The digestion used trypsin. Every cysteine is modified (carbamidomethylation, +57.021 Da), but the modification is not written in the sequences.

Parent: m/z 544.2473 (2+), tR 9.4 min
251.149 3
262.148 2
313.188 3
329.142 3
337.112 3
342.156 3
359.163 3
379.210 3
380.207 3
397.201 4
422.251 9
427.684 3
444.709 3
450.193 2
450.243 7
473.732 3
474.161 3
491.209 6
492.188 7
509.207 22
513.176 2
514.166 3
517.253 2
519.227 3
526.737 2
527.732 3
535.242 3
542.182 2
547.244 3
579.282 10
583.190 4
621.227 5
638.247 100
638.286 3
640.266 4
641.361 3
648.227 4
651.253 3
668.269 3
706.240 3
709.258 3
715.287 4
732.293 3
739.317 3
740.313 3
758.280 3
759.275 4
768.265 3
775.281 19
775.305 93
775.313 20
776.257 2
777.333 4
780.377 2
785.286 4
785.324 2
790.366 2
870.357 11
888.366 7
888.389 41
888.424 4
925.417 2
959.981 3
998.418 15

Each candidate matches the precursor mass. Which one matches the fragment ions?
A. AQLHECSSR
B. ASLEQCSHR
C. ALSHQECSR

A (AQLHECSSR). Matching the b and y ions to the spectrum gives 10 for A, 0 for B and 1 for C.

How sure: 99%
Labelled peaks:
251.149 int LH
262.148 y2
313.188 b3
444.709 y7^2
450.243 b4
491.209 y4-H2O
492.188 y4-NH3
509.207 y4
514.166 int HECS
535.242 precursor-H2O^2
579.282 b5
621.227 y5-NH3
638.247 y5
739.317 b6
758.280 y6-NH3
775.313 y6
888.389 y7